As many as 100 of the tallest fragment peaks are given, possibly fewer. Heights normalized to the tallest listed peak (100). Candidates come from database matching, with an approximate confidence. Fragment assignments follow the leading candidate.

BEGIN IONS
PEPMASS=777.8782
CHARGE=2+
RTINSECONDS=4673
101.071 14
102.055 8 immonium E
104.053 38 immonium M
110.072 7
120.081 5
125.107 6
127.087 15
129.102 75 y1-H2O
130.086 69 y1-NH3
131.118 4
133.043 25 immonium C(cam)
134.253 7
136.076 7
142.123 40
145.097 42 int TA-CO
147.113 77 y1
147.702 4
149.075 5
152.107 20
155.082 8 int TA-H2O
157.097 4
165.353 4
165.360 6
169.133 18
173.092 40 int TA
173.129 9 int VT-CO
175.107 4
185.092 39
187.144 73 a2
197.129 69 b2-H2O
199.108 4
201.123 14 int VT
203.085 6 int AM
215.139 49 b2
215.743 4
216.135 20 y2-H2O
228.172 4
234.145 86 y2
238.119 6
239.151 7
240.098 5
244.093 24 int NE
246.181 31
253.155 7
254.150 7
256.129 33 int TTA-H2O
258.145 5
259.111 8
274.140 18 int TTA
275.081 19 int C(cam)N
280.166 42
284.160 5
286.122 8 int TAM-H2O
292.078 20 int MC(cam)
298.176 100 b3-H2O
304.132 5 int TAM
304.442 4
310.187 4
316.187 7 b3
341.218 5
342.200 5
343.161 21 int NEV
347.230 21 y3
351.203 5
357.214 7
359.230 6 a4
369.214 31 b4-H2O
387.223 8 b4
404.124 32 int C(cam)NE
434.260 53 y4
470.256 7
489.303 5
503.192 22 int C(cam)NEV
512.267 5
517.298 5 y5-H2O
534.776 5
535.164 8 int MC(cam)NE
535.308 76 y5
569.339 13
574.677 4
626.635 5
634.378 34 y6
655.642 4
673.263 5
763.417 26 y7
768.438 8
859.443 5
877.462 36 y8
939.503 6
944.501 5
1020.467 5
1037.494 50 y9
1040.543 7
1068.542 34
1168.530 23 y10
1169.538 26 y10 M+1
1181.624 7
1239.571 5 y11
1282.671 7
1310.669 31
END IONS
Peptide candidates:
  LTTAMC(cam)NEVTSLSK 99%
Mods: carbamidomethylation on C6; Calculated mass: 1553.7429 Da; Bonds covered: 12 of 13; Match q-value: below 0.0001; Protein match: Protein Noxp20 (Fam114a1, Q9D281); Species: Mus musculus; Precursor neutral mass: 1553.742 Da
Likely interfering peptide: VRALEQANGELEVK, 2+, precursor 778.43. Ions: y2 = 246.181 | b5 = 569.339 | b7 = 768.438 | b9 = 939.503 | b10 = 1068.542 | b11 = 1181.624 | b12 = 1310.669

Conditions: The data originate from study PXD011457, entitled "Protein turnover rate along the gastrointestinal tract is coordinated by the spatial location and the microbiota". In terms of species, the sample is from Mus musculus. Epithelial cells were lysed in boiling SDS buffer, digested with LysC by FASP and fractionated by SAX into pH fractions. Mucus samples were prepared by FASP with guanidinium chloride. Analysis was by nanoLC-MS/MS on a Q Exactive. Experimental condition: fraction: SAX fraction pH 11. Fragmentation mode: HCD.